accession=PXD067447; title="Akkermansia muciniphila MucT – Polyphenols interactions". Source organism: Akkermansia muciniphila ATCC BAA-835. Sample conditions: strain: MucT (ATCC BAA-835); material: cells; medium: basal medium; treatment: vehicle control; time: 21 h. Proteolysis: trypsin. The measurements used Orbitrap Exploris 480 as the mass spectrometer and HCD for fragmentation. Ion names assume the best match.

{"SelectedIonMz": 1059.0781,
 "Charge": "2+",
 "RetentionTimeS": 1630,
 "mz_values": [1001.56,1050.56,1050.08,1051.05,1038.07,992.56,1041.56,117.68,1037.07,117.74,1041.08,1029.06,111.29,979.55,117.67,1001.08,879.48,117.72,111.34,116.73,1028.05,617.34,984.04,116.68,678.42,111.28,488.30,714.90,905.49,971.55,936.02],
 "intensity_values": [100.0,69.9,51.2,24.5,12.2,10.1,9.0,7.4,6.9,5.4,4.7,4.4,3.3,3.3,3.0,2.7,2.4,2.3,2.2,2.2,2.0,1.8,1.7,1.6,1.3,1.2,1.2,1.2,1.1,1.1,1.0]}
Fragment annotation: 488.30 b(4), 617.34 b(5) +E, 714.90 b(14)²⁺, 879.48 b(17)²⁺ +ISE, 936.02 b(18)²⁺ +I, 992.56 b(19)²⁺ +L, 984.04 b(19)-NH3²⁺, 1050.08 precursor-H2O²⁺, 1050.56 precursor-NH3²⁺
Top candidate: FAIREGGRTVGAGRISEILD
Confidence in the match: probable, 90%
Mods: none
Formula: C91H153N29O29
Bond coverage: 6 of 19
Taxon: Akkermansia muciniphila
Stretches of unproven order: F1-R4, G6-R14, I15-E17